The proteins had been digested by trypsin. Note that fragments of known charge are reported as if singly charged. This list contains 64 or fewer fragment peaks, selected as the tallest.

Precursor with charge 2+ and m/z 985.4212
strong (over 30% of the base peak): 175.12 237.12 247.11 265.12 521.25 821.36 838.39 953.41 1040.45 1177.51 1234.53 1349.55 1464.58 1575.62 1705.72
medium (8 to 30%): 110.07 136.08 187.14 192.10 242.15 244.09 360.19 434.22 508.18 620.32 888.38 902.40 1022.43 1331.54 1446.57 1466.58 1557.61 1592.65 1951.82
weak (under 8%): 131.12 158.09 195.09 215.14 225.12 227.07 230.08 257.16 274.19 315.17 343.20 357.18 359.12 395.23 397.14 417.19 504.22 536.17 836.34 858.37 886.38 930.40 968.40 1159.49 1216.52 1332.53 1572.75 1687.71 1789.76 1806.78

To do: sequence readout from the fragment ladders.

At charge 2+, a precursor m/z of 985.4212 gives a neutral mass of 1968.828 Da.

The y ladder begins at 19.018 (water plus a proton) and is read from the C-terminus:
y1 175.12: +156.10 = R
y2 274.19: +99.07 = V
y3 434.22: +160.03 = C(+57.02)
y4 521.25: +87.03 = S
y5 620.32: +99.07 = V
y? 838.39: +218.07 = a mass that would fit A + M(+15.99), or M + S
y? 953.41: +115.02 = D
y? 1040.45: +87.04 = S
y? 1177.51: +137.06 = H
y? 1234.53: +57.02 = G
y? 1349.55: +115.02 = D
y? 1464.58: +115.03 = D
y? 1592.65: +128.07 = Q
y? 1705.72: +113.07 = L/I
y? 1806.78: +101.06 = T
Spacing between the final y ion and MH+: 163.06 = Y

For the b series, read from the N-terminus and start from a proton (1.007):
b2 265.12: +264.11 = a mass that would fit T + Y
b? 930.40: +665.28 = a gap that this step does not resolve

Putting the steps together: YTLQDDGHSD(218.07 Da)VSC[+57.0215]VR. This is not a full sequence. Any L could be I.

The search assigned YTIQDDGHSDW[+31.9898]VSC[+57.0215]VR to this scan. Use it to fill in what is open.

- W[+31.9898]: calculated 218.069, observed 218.07
The peptide's calculated mass is 1968.827 Da.

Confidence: strong
Assignments: 110.07 (immonium H); 136.08 (immonium Y); 158.09 (y1-NH3); 175.12 (y1); 187.14 (internal TI-CO); 195.09 (internal GH); 215.14 (internal TI); 237.12 (a2); 242.15 (internal IQ); 244.09 (internal QD); 247.11 (b2-H2O); 257.16 (y2-NH3); 265.12 (b2); 274.19 (y2); 343.20 (internal TIQ); 357.18 (internal IQD); 359.12 (internal QDD); 360.19 (b3-H2O); 397.14 (internal DGHS); 417.19 (y3-NH3); 434.22 (y3); 504.22 (y4-NH3); 521.25 (y4); 620.32 (y5); 821.36 (y6-NH3); 838.39 (y6); 902.40 (a8); 930.40 (b8); 953.41 (y7); 1022.43 (y8-H2O); 1040.45 (y8); 1159.49 (y9-H2O); 1177.51 (y9); 1216.52 (y10-H2O); 1234.53 (y10); 1331.54 (y11-H2O); 1349.55 (y11); 1446.57 (y12-H2O); 1464.58 (y12); 1575.62 (y13-NH3); 1592.65 (y13); 1687.71 (y14-H2O); 1705.72 (y14); 1789.76 (y15-NH3); 1806.78 (y15)